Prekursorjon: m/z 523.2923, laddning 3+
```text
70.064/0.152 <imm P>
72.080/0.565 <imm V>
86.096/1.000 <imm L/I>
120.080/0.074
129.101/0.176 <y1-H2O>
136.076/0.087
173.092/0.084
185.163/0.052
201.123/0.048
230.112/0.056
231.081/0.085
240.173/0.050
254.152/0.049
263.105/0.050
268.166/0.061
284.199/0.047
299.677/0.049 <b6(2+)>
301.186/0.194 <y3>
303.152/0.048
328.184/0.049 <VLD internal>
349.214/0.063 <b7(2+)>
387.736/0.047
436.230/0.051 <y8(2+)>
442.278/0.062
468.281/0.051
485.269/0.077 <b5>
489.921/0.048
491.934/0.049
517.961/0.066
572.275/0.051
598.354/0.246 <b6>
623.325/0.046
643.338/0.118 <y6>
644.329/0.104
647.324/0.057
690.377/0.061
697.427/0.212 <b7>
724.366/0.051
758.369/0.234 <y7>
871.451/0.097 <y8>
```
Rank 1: KPTGTLVLDDLNPGK (prob. 0.90)
Modified residues: none
Molecular formula: C69H118N18O23
Calculated mass: 1566.8617 Da
Precursor error: -4.2 ppm
Explained intensity: 69%
Bond coverage: 6 of 14
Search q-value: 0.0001
Precursor neutral mass: 1566.855 Da
Order taken from the database: K1-T5, D10-N12, P13-K15

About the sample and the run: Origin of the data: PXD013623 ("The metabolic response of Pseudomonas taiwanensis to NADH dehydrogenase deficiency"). Species of origin: Pseudomonas taiwanensis. Conditions of this sample: strain: VLB120; material: cells. Protease for the digest: trypsin. MS instrument: 6550 iFunnel Q-TOF LC/MS.